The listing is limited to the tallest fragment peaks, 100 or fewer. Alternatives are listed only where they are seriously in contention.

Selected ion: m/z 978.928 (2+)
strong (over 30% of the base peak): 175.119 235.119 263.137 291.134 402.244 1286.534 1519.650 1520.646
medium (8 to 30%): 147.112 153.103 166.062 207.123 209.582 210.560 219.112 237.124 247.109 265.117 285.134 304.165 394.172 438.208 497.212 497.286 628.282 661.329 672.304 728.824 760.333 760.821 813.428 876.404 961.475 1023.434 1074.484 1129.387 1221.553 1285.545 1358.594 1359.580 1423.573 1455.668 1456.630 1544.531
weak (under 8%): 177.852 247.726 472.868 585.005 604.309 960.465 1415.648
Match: (+26)-TYFPHFDM(ox)SQGSDQVR
How sure: leaning, 80%
Runners-up: none of these (doubtful, 20%)
Peak annotations:
| m/z | ion |
|---|---|
| 175.119 | y1 |
| 207.123 | int. PH-CO |
| 235.119 | int. PH |
| 263.137 | a2 |
| 285.134 | int. HF |
| 291.134 | b2 |
| 402.244 | y3 |
| 438.208 | b3 |
| 497.212 | int. PHFD |
| 604.309 | y5 |
| 661.329 | y6 |
| 672.304 | b5 |
| 760.333 | y13(2+) |
| 876.404 | y8 |
| 1023.434 | y9 |
| 1074.484 | y10-CH4SO |
| 1221.553 | y11-CH4SO |
| 1285.545 | y11 |
| 1423.573 | b12-NH3 |
| 1455.668 | y13-CH4SO |
| 1519.650 | y13 |
| 1520.646 | y13 iso1 |

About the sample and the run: The sample originates from Taeniopygia guttata. Sample details: run type: fraction series; extract: RIPA buffer protein extract, SDS-PAGE in-gel tryptic digest. The digesting enzyme was trypsin. Instrument: Q Exactive; fragmentation: HCD.